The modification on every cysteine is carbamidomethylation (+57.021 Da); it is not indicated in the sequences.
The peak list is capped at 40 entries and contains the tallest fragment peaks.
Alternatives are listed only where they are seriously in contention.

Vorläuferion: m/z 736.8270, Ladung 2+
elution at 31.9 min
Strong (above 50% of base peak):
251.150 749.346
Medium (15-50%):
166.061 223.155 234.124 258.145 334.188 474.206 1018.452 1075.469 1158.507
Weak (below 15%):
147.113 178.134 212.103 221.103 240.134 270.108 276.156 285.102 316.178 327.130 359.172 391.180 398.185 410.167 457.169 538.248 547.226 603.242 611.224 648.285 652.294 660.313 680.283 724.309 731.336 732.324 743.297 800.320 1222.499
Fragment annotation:
251.150  b2+
749.346  y6+
258.145  y2-H2O+
223.155  a2+
334.188  b3-CH4SO+
1075.469  y10+
1158.507  y11-CH4SO+
1018.452  y9+
212.103  int(PN)
276.156  y2+
147.113  y1+
724.309  b7+
398.185  b3+
538.248  y4+
391.180  y3+
603.242  y11-NH3++
660.313  b7-CH4SO+
680.283  y12++
648.285  y12-CH4SO++
1222.499  y11+
285.102  int(HM[Oxidation])
731.336  y6-H2O+
732.324  y6-NH3+
270.108  int(PGD)
359.172  int(PNF)
327.130  int(DPN)
652.294  y5+
Peptide candidates:
- LHM[Oxidation]GPGDPNFDEK: very high
Precursor error: -0.5 ppm
Explained intensity: 77%
Precursor neutral mass: 1471.639 Da
Peptide ends: one end was not made by the enzyme
Residues the ladder does not order: P5-D7

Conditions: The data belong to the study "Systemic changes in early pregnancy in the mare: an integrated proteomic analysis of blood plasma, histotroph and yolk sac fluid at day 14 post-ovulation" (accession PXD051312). Taxon: Equus caballus. Digest: trypsin. Fragmentation was carried out by HCD.